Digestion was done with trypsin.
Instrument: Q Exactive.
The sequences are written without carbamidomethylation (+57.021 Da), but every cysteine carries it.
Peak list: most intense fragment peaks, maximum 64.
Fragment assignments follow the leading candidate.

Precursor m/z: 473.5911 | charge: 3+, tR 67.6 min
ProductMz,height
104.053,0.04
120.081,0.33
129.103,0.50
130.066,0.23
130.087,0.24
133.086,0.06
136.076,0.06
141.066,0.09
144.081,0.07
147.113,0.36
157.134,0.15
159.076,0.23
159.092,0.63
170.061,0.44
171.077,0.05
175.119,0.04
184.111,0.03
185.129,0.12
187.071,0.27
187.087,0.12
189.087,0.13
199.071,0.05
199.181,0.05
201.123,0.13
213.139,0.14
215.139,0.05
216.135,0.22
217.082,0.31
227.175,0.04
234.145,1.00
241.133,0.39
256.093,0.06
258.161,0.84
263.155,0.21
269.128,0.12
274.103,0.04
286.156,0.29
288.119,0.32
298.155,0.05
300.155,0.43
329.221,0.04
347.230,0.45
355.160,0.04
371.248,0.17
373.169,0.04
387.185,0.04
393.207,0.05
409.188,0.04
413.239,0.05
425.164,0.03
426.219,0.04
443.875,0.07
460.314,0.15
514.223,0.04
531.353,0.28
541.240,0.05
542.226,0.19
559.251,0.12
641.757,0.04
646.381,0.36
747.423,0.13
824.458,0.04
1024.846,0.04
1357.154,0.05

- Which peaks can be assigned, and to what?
  147.113 is y1, 234.145 is y2, 347.230 is y3, 460.314 is y4, 531.353 is y5, 646.381 is y6, 747.423 is y7, 286.156 is b2, 559.251 is b5, 129.103 is y1-H2O, 130.087 is y1-NH3, 216.135 is y2-H2O, 329.221 is y3-H2O, 426.219 is b4-H2O, 541.240 is b5-H2O, 258.161 is a2, 141.066 is GT-H2O internal, 157.134 is AL-CO internal, 159.076 is GT internal, 185.129 is AL internal, 187.071 is DA internal, 189.087 is TD-CO internal, 199.071 is TD-H2O internal, 199.181 is LL-CO internal, 201.123 is LS internal, 215.139 is LT internal, 217.082 is TD internal, 227.175 is LL internal, 256.093 is GTD-H2O internal, 274.103 is GTD internal, 288.119 is TDA internal, 300.155 is DAL internal, 413.239 is DALL internal, 159.092 is imm(W)

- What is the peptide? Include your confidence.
  WVGTDLTDALLSK (confidence 0.99)

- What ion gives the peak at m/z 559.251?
  m/z 559.251 is labelled b5, which refers to the first 5 residues (WVGTD), charge 1+.

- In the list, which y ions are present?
  y1, y2, y3, y4, y5, y6 and y7.